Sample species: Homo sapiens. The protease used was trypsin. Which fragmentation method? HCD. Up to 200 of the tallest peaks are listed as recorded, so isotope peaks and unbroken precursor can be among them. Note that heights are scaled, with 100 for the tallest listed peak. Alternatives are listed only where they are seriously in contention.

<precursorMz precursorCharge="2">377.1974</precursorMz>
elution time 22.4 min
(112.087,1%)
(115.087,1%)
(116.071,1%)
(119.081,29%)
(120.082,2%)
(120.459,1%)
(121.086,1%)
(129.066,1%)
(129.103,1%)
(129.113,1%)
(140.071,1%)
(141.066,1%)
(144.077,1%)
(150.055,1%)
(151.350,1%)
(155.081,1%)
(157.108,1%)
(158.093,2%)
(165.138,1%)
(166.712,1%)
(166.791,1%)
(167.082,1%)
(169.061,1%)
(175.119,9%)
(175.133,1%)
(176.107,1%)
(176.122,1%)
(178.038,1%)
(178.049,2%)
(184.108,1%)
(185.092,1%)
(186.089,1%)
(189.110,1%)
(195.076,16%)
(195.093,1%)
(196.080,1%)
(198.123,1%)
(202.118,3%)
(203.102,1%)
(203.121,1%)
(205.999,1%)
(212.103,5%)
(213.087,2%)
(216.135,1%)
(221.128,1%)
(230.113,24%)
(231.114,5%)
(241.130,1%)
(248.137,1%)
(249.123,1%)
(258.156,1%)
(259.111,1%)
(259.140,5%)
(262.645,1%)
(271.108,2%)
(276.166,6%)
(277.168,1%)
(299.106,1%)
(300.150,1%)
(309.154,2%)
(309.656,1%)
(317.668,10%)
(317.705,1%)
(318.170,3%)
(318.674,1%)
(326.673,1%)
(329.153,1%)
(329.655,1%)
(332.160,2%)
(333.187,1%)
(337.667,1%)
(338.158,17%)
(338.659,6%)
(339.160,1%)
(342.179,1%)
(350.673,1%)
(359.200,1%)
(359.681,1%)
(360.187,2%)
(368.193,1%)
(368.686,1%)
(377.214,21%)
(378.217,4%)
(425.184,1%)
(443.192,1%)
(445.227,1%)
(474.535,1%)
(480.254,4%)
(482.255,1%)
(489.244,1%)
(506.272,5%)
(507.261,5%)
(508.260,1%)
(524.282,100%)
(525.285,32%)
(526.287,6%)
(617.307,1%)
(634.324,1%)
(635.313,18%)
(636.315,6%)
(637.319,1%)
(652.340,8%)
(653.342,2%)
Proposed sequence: TQFTTR, probability 0.95
Mods: none | Molecular formula: C32H52N10O11 | Matched intensity: 67% | Backbone bonds with an ion: 4 of 5 | Protein match: WD repeat-containing protein 20 (WDR20, Q8TBZ3) | Species: Homo sapiens | Precursor neutral mass: 752.380 Da
Peak annotations: imm(R-NH3) at 112.087; imm(F) at 120.082; imm(F) isotope at 121.086; imm(R) at 129.113; y1-H2O+ at 157.108; y1-NH3+ at 158.093; y1+ at 175.119; y1+ isotope at 176.122; int TT-H2O at 185.092; a2+ at 202.118; int TT at 203.102; a2+ isotope at 203.121; b2-H2O+ at 212.103; b2-NH3+ at 213.087; int FT-CO at 221.128; b2+ at 230.113; int FT-H2O at 231.114; int FT at 249.123; y2-H2O+ at 258.156; y2-NH3+ at 259.140; y4++ at 262.645; y2+ at 276.166; y2+ isotope at 277.168; y5-H2O++ at 317.668; y5-H2O++ isotope at 318.170; y5-H2O++ 2nd isotope at 318.674; y5++ at 326.673; y3-H2O+ at 359.200; y3-NH3+ at 360.187; precursor-H2O++ at 368.193; precursor-NH3++ at 368.686; y4-H2O+ at 506.272; y4-NH3+ at 507.261; y4-NH3+ isotope at 508.260; y4+ at 524.282; y4+ isotope at 525.285; y4+ 2nd isotope at 526.287; y5-H2O+ at 634.324; y5-NH3+ at 635.313; y5-NH3+ isotope at 636.315; y5-NH3+ 2nd isotope at 637.319; y5+ at 652.340; y5+ isotope at 653.342